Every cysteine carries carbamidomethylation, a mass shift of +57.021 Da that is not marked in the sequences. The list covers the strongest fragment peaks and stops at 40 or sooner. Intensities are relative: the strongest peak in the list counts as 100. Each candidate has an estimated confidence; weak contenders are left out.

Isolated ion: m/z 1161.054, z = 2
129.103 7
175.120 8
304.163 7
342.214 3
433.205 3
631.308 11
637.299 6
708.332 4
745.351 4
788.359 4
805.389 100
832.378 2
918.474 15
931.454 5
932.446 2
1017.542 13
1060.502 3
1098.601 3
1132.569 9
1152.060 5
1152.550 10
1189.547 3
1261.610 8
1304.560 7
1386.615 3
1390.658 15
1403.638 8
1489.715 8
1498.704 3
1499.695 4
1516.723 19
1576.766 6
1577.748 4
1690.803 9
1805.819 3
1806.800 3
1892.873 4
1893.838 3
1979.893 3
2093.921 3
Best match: KVNSSDNSVEEDVIPAGFEER [99%]
Modified residues: none | Calculated monoisotopic mass: 2320.0819 Da | Share of listed intensity explained: 93% | Backbone bonds with an ion: 18 of 20 | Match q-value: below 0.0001
Matched peaks:
- y1, 175.120
- y2, 304.163
- b3, 342.214
- y3, 433.205
- b6, 631.308
- y5, 637.299
- y6, 708.332
- b7, 745.351
- y7-17, 788.359
- y7, 805.389
- b8, 832.378
- y8, 918.474
- b9, 931.454
- y9, 1017.542
- b10, 1060.502
- y10, 1132.569
- prec-18(2+), 1152.060
- prec-17(2+), 1152.550
- b11, 1189.547
- y11, 1261.610
- b12, 1304.560
- b13-17, 1386.615
- y12, 1390.658
- b13, 1403.638
- y13, 1489.715
- b14-18, 1498.704
- b14-17, 1499.695
- b14, 1516.723
- y14, 1576.766
- y15, 1690.803
- y16, 1805.819
- y17, 1892.873
- y18, 1979.893
- y19, 2093.921

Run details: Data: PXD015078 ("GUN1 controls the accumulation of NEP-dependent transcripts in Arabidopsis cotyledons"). Sample source (organism): Arabidopsis thaliana. Sample details: strain: Col-0; genotype: wild type; material: seedlings (cotyledons); treatment: lincomycin; time: 6 days after sowing; extract: soluble protein fraction. Digest: trypsin. Instrument used: Q Exactive.